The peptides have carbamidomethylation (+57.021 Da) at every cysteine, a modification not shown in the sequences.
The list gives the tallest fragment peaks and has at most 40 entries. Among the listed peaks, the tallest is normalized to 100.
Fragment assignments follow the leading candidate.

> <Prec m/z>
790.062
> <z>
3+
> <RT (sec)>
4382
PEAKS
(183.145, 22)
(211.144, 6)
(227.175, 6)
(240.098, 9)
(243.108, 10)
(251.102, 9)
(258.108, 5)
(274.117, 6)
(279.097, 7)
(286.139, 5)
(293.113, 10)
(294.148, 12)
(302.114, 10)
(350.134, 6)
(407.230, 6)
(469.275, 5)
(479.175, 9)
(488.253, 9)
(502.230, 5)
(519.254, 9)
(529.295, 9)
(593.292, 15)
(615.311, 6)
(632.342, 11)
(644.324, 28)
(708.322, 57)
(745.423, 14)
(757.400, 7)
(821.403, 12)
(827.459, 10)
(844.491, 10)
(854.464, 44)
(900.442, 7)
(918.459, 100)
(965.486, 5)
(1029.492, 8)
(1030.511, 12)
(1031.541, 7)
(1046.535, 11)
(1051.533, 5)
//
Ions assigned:
294.148	y2
407.230	y3
593.292	y5
708.322	y6
821.403	y7
918.459	y8
227.175	b2
469.275	b4
632.342	b5
745.423	b6
844.491	b7
519.254	y4-NH3
529.295	y5-CH4SO
644.324	y6-CH4SO
854.464	y8-CH4SO
900.442	y8-H2O
1029.492	y9-NH3
615.311	b5-NH3
827.459	b7-NH3
211.144	int. PI
240.098	int. EQ-H2O
243.108	int. NQ
251.102	int. DY-CO
258.108	int. EQ
279.097	int. DY
286.139	int. VAD
293.113	int. YE
350.134	int. ADY
479.175	int. ADYE
Top candidate: LLNQYLVADYEQPIN(deam)GEIM(ox)K
Estimated probability: 0.99
Bonds covered: 11 of 19; Protein's organism: Sordaria macrospora; Neutral mass: 2367.164 Da

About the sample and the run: Source organism: Sordaria macrospora. Conditions of this sample: strain: R19027 (wild type); genotype: wild type; genome: PRJNA391581; material: mycelium; time: 7 days; medium: BMM liquid medium; method: trypsin digestion, pH 8. The digesting enzyme was trypsin.